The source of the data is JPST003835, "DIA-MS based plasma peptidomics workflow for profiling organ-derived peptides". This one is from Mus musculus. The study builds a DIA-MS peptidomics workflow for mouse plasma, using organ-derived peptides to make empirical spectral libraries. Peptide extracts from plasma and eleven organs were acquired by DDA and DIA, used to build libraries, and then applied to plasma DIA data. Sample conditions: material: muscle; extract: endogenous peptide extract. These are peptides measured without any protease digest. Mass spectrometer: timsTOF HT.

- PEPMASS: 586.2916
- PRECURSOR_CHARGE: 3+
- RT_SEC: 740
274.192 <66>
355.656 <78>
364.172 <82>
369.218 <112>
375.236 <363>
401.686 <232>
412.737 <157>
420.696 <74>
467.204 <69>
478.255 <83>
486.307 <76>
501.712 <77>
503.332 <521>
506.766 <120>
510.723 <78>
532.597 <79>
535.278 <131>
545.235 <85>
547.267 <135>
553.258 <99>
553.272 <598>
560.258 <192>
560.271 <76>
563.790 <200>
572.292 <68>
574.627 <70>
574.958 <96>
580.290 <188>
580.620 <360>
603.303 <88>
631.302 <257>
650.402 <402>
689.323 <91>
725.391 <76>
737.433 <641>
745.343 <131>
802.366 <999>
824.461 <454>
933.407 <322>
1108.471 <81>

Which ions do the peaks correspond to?
802.37 b9, 737.43 y6, 503.33 y4, 824.46 y7, 650.40 y5, 375.24 y3, 580.62 precursor-NH3+++, 933.41 b10, 631.30 b6, 401.69 b9++, 563.79 y11++, 560.26 b5, 580.29 precursor-H2O+++, 412.74 y7++, 535.28 y10++, 745.34 b8, 506.77 y9++, 369.22 y6++, 603.30 a6, 545.24 b12-H2O++, 478.26 y8++, 364.17 b8-H2O++, 510.72 b11++, 501.71 b11-H2O++, 486.31 y4-NH3, 467.20 b10++, 274.19 y2

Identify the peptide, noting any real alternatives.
{"MRGSQAGGGMSSFKTRV": 0.99}

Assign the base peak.
Ion: b9. m/z: 802.366. Corresponds to the first 9 residues (MRGSQAGGG), charge 1+.